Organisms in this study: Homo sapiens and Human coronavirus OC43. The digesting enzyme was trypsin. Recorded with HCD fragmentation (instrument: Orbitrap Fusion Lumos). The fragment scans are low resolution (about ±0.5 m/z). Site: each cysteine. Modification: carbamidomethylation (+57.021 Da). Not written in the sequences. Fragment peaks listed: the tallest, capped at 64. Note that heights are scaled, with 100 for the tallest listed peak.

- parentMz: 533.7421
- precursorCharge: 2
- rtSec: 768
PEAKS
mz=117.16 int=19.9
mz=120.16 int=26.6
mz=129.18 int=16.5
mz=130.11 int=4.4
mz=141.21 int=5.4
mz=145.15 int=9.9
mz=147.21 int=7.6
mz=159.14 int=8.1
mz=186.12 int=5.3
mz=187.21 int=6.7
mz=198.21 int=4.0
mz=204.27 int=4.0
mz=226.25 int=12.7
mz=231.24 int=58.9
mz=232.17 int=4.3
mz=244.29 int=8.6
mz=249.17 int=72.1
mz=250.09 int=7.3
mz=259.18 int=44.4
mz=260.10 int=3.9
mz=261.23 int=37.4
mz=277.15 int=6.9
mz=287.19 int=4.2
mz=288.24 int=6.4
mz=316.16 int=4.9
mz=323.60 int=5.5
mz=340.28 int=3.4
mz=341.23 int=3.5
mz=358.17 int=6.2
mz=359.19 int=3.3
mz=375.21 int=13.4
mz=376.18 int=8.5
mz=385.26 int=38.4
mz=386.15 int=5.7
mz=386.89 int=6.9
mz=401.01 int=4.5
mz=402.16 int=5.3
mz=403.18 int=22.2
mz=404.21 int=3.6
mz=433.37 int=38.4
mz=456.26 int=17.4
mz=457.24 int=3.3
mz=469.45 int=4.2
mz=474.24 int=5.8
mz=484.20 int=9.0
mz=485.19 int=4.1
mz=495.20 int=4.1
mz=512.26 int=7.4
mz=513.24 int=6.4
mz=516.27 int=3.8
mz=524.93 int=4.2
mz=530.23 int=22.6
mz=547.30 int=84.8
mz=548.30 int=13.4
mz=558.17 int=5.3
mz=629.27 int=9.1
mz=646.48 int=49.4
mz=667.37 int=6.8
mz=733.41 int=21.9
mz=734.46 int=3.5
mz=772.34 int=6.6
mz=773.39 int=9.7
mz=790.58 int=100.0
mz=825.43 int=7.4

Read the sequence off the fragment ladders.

The precursor has m/z 533.7421 and charge 2+, which gives a neutral mass of 1065.470 Da.

We read the y series from the C-terminus, starting from water plus a proton (19.018):
y1 147.21: +128.19 = K/Q
y2 261.23: +114.02 = N
y4 433.37: +172.14 = a mass that would fit A + T, or D + G
y5 547.30: +113.93 = N
y6 646.48: +99.18 = V
y7 733.41: +86.93 = S
y8 790.58: +57.17 = G
From the final y ion to the whole peptide (MH+): 275.90 = a mass that would fit E + F, or E + M(+15.99), or L/I + Y

These steps get as far as <gap 275.90>GSVN<gap 172.14>N(K/Q), leaving the gaps open.

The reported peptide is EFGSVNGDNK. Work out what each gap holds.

275.90 Da is EF, whose residues add up to 276.111.
172.14 Da is GD, whose residues add up to 172.048.
Peptide mass: 1065.473 Da (calculated).

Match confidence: 99%
Annotated peaks: 790.58 [y8], 547.30 [y5], 249.17 [a2], 646.48 [y6], 259.18 [b2-H2O], 433.37 [y4], 261.23 [y2], 120.16 [Imm-F], 530.23 [y5-NH3], 403.18 [b4-H2O], 733.41 [y7], 129.18 [y1-H2O], 548.30 [y5 isotope], 773.39 [y8-NH3], 629.27 [y6-NH3], 244.29 [y2-NH3], 147.21 [y1], 277.15 [b2], 772.34 [y8-H2O], 316.16 [b3-H2O], 404.21 [b4-H2O isotope], 734.46 [y7 isotope]